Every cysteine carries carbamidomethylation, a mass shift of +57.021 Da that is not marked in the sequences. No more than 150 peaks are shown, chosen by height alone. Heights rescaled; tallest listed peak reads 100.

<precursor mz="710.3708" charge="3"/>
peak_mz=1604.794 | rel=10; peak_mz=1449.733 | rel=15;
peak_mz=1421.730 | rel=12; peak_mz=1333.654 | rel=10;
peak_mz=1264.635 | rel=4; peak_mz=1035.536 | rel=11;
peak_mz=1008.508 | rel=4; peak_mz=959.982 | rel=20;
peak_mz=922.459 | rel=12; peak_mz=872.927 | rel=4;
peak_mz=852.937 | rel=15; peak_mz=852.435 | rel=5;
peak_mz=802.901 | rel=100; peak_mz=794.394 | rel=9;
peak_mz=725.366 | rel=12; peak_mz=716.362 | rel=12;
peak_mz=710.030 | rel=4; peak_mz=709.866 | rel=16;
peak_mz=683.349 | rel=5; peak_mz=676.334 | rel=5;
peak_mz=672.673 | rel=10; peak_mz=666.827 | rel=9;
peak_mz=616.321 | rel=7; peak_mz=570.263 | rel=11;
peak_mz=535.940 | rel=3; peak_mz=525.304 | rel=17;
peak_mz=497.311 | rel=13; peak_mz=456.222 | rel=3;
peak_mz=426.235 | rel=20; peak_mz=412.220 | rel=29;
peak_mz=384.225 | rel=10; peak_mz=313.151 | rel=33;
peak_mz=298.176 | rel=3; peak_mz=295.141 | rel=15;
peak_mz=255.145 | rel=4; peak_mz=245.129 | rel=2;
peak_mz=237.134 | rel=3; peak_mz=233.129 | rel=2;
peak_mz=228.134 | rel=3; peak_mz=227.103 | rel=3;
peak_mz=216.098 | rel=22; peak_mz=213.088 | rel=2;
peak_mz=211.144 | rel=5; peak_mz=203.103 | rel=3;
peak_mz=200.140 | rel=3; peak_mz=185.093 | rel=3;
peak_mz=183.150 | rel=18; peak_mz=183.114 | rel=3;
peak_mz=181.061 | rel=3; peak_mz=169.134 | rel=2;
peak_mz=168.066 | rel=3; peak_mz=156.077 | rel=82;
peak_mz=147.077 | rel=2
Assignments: 156.077 is y1 +H, 255.145 is y2 +V, 456.222 is y4 +NS, 570.263 is y5 +N, 683.349 is y6 +I, 616.321 is y11++, 1604.794 is y14 +PFE, 802.901 is y14++, 852.435 is y15++ +V, 959.982 is y17++ +SQ, 1008.508 is y18++ +P, 672.673 is y18+++, 211.144 is b2 +LP, 298.176 is b3 +S, 426.235 is b4 +Q, 525.304 is b5 +V, 237.134 is y2-H2O, 794.394 is y14-NH3++, 183.150 is a2, 497.311 is a5, 185.093 is PS internal, 200.140 is QV-CO internal, 216.098 is SQ internal, 228.134 is QV internal, 245.129 is PF internal, 295.141 is PSQ-H2O internal, 313.151 is PSQ internal, 412.220 is PSQV internal
Sequence: LPSQVPFETRGPHINNSVH [99%]
Mass error: +4.3 ppm; Intensity explained: 72%; Backbone bonds with an ion: 11 of 18; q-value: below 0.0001; Protein match: Phosphatidylinositol-3,5-bisphosphate 3-phosphatase MTMR3 (Mtmr3, Q8K296); Location: 827-845

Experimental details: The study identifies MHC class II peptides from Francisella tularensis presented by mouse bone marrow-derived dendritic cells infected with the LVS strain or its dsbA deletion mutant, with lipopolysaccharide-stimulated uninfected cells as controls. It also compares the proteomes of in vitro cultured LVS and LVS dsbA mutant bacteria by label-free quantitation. Sample preparation did not include digestion with a protease. The instrument in this experiment was Q Exactive.